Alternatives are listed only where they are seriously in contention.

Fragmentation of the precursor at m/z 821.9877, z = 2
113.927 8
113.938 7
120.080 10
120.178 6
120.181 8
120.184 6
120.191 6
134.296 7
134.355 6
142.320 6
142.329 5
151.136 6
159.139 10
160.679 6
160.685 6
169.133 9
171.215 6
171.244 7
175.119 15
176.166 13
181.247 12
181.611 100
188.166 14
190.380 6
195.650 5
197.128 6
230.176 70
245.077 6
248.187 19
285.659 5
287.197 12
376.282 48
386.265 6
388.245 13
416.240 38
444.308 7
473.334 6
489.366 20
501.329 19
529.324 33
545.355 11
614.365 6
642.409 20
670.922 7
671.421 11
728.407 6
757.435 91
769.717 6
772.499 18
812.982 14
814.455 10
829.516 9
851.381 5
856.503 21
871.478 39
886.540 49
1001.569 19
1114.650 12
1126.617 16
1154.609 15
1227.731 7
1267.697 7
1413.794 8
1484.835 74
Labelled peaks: b5 757.44; y6 886.54; y1 376.28; b7 871.48; b2 416.24; b3 529.32; y2 489.37; b4 642.41; y7 1001.57; a3 501.33; y4 772.50; a9 1126.62; b9 1154.61; parent-H2O²⁺ 812.98; a2 388.25; y8 1114.65; b1 287.20; b6 814.46; y5 829.52; b10 1267.70; y9 1227.73; y9²⁺ 614.37
Ranking:
1. (tmt)-GELIDGGPWLK(tmt) [0.99]
Modified residues: a TMT 6/10/11-plex tag on the N-terminus and a TMT 6/10/11-plex tag on K11; Share of listed intensity explained: 48%; Bonds covered: 9 of 10; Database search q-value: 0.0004; Protein match: Isocitrate dehydrogenase [NADP] (icd, P08200); Taxon: Escherichia coli; Neutral mass: 1641.961 Da; Termini: one end was not made by the enzyme; Residues the ladder does not order: P8-W9

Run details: The biological source of the sample is Escherichia coli. Recorded for this sample: strain: DH5-alpha; material: cell lysate digest; medium: LB broth. Protease used: trypsin. Fragmentation by HCD; spectra measured on Orbitrap Fusion.